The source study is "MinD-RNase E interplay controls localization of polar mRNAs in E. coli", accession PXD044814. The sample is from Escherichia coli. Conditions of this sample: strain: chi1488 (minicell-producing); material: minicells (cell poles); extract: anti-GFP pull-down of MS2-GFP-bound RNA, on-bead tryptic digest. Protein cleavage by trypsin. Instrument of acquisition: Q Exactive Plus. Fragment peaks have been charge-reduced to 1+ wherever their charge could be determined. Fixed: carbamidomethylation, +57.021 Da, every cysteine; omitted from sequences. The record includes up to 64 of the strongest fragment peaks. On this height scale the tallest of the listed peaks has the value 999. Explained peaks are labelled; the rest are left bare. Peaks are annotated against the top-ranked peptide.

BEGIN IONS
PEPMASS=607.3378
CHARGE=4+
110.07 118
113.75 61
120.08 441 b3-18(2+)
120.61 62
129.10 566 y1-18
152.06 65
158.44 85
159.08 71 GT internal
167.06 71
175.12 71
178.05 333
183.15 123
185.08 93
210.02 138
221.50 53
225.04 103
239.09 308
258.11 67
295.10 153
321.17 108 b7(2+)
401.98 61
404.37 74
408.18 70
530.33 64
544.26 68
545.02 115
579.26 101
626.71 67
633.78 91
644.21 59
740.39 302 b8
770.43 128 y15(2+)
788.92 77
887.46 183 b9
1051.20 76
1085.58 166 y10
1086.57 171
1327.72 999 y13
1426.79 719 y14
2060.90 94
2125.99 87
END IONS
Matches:
1. AGKEGTPVFLVGGKPEVLAQTEAK (probable, 90%)
PTMs: none
Calculated monoisotopic mass: 2425.3217 Da
Precursor mass error: +0.2 ppm
Bond coverage: 6 of 23
Source protein: UDP-N-acetyl-D-mannosaminuronic acid transferase (wecG, P27836)
Location: 104-127
Taxon: Escherichia coli
Neutral mass: 2425.322 Da
Residues whose order the peaks leave open: A1-P7, G12-K14, P15-K24